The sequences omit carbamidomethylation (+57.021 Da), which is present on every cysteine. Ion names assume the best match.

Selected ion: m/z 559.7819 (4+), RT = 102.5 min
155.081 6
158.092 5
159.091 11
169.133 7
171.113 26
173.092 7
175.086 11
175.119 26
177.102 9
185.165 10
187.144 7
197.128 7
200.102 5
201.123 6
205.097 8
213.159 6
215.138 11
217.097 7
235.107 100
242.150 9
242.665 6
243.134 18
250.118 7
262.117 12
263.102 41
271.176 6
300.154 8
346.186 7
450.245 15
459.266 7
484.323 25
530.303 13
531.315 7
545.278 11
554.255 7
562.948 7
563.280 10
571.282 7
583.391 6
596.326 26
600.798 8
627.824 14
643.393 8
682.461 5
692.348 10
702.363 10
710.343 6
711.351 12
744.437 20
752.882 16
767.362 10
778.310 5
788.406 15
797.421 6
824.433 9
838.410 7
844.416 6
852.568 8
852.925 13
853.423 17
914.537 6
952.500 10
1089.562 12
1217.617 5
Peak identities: internal AT-H2O (155.08) | y1-NH3 (158.09) | internal GI (171.11) | internal AT (173.09) | y1 (175.12) | internal IE-CO (215.14) | a2 (235.11) | internal QI (242.15) | internal IE (243.13) | b2 (263.10) | internal GIE (300.15) | y3 (346.19) | y4 (459.27) | y9^2+ (545.28) | y5 (596.33) | y10-NH3^2+ (600.80) | y12^2+ (702.36) | y6 (711.35) | y13^2+ (752.88) | y14^2+ (788.41) | y7 (824.43) | y15-NH3^2+ (844.42) | y15^2+ (852.93) | y15^2+ 13C (853.42) | y8 (952.50) | y9 (1089.56) | y10 (1217.62)
Proposed peptide: DFVGIEATSVQHQIDHLNGR (prob. 99%)
Elemental formula: C96H150N30O32 | Theoretical neutral mass: 2235.1032 Da | Intensity explained: 58% | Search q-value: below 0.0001 | Protein match: Peptide deformylase-like (def-1, Q5LNI7) | Precursor neutral mass: 2235.098 Da | Residues the ladder does not order: D1-F2, V3-I5, S9-V10, N18-G19
Probably co-isolated: GFGLTLGNALR (2+), giving b2 (205.10) | b3 (262.12) | y5 (530.30) | y6 (643.39) | y7 (744.44) | y9 (914.54)

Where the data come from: Species listed for the study: Alteromonas macleodii and Ruegeria pomeroyi DSS-3. Sample details: strain: DSS-3; material: cells; medium: acetate. Enzyme used for proteolysis: trypsin. Spectrometer: Orbitrap Fusion.